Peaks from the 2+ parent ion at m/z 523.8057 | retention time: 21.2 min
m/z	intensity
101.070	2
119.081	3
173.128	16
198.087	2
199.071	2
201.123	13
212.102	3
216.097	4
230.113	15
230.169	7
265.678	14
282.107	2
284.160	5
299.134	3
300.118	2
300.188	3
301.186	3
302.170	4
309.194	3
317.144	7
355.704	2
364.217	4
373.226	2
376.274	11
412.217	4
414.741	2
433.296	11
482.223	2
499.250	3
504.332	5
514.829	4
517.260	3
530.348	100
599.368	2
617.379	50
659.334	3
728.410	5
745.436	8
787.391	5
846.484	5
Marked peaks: 376.274 = y1 +K(tmt); 433.296 = y2 +G; 530.348 = y3 +P; 617.379 = y4 +S; 309.194 = y4++; 745.436 = y5 +Q; 373.226 = y5++; 846.484 = y6 +T; 201.123 = b2 +SL; 302.170 = b3 +T; 517.260 = b5 +QS; 599.368 = y4-H2O; 300.188 = y4-H2O++; 728.410 = y5-NH3; 364.217 = y5-H2O++; 414.741 = y6-H2O++; 284.160 = b3-H2O; 412.217 = b4-H2O; 499.250 = b5-H2O; 173.128 = a2; 198.087 = internal-QS-H2O; 212.102 = internal-TQ-H2O; 216.097 = internal-QS; 230.113 = internal-TQ; 299.134 = internal-TQS-H2O; 317.144 = internal-TQS; 101.070 = Q immonium; 230.169 = intact tag
Best hit: SLTQSPGK(tmt), probability 99%
Precursor mass error: -0.2 ppm
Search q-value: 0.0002
Precursor neutral mass: 1045.597 Da

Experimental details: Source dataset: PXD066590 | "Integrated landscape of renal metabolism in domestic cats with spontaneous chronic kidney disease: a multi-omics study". Biological source: Felis catus. Conditions of this sample: material: kidney cortex. The protease used was trypsin. Note that the instrument was Orbitrap Fusion Lumos.